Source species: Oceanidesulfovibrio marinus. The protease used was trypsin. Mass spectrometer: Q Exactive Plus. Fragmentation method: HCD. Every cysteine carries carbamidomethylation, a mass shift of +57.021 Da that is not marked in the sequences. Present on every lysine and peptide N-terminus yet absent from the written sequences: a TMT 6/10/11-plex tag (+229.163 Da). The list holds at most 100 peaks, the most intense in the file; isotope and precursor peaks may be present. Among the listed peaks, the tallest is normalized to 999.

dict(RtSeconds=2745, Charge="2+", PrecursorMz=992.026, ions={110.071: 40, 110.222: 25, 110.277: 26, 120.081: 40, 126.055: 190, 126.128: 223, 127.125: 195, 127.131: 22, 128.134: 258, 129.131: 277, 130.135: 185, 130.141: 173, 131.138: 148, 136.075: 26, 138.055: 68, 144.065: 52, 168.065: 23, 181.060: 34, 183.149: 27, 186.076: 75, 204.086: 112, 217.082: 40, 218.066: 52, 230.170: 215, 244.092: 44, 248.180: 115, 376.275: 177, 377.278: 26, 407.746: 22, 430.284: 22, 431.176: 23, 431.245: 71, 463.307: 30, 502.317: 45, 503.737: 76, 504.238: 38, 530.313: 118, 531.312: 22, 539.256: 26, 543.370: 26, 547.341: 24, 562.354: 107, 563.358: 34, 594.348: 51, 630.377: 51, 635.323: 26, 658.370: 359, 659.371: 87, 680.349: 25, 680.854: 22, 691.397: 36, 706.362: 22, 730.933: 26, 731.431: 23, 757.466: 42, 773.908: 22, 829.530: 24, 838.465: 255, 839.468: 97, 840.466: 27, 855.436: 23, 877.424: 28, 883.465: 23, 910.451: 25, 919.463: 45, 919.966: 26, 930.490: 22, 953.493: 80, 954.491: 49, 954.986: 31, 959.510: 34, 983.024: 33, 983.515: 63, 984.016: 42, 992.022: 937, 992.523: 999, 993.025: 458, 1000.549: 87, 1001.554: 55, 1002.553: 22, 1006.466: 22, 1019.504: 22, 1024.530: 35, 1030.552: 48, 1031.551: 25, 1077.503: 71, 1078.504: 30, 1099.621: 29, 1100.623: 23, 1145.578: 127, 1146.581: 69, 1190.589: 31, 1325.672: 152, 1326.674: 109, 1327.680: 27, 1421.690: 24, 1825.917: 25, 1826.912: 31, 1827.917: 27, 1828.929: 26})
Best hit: GGSVQPGFAN[Deamidated]FEWK
Chance of being right: 0.99
Runners-up: none close
Matched intensity: 75%; From protein: Elongation factor G (fusA, A0A6P1ZPD8); Species: Oceanidesulfovibrio marinus; Residues the ladder does not order: G1-S3, P6-F8
Fragment ions: 120.081: imm(F); 126.128: tag reporter; 127.125: tag reporter; 127.131: tag reporter; 128.134: tag reporter; 129.131: tag reporter; 130.135: tag reporter; 130.141: tag reporter; 131.138: tag reporter; 230.170: tag ion; 376.275: y1; 377.278: y1 isotope; 431.245: b3; 502.317: a4; 530.313: b4; 531.312: b4 isotope; 562.354: y2; 563.358: y2 isotope; 630.377: a5; 658.370: b5; 659.371: b5 isotope; 691.397: y3; 838.465: y4; 839.468: y4 isotope; 840.466: y4 2nd isotope; 953.493: y5; 954.491: y5 isotope; 959.510: b8; 983.024: parent-H2O 2+; 983.515: parent-NH3 2+; 984.016: parent-NH3 2+ isotope; 992.022: parent 2+; 992.523: parent 2+ isotope; 993.025: parent 2+ 2nd isotope; 1002.553: a9; 1024.530: y6; 1030.552: b9; 1031.551: b9 isotope; 1145.578: b10; 1146.581: b10 isotope; 1325.672: y9; 1326.674: y9 isotope; 1327.680: y9 2nd isotope; 1421.690: b12